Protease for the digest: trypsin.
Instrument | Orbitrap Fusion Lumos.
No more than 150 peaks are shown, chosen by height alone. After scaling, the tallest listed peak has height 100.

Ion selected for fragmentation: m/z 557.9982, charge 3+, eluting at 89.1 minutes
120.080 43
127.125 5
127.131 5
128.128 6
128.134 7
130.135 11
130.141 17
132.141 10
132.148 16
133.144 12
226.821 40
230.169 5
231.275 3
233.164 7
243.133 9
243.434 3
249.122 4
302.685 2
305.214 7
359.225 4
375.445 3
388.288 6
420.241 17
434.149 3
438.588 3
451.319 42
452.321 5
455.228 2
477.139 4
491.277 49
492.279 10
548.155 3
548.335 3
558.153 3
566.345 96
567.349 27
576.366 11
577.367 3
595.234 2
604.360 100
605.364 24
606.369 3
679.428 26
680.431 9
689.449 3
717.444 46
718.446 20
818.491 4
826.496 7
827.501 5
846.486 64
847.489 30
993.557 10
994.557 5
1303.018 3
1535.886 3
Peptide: [TMTpro]-DAILEFLN[Deamidated]K[TMTpro] - 0.99
Modifications: a TMTpro tag on the N-terminus, deamidation on N8 and a TMTpro tag on K9 | Molecular formula: C65[13C]14H128N12[15N]4O22 | Theoretical neutral mass: 1670.9740 Da | Error: -0.7 ppm | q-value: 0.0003 | Protein's organism: Bdellovibrio bacteriovorus | Observed mass: 1670.973 Da | Order not fixed by the main ion series: none
Fragment assignments: 120.08: immonium F | 127.13: tag reporter | 127.13: tag reporter | 128.13: tag reporter | 128.13: tag reporter | 130.14: tag reporter | 130.14: tag reporter | 132.14: tag reporter | 132.15: tag reporter | 133.14: tag reporter | 243.13: internal-LE | 305.21: whole tag | 420.24: b(1) | 451.32: y(1) | 452.32: y(1) isotope | 491.28: b(2) | 492.28: b(2) isotope | 548.34: y(2)-H2O | 566.35: y(2) | 567.35: y(2) isotope | 576.37: a(3) | 577.37: a(3) isotope | 604.36: b(3) | 605.36: b(3) isotope | 606.37: b(3) 2nd isotope | 679.43: y(3) | 680.43: y(3) isotope | 689.45: a(4) | 717.44: b(4) | 718.45: b(4) isotope | 818.49: a(5) | 826.50: y(4) | 827.50: y(4) isotope | 846.49: b(5) | 847.49: b(5) isotope | 993.56: b(6) | 994.56: b(6) isotope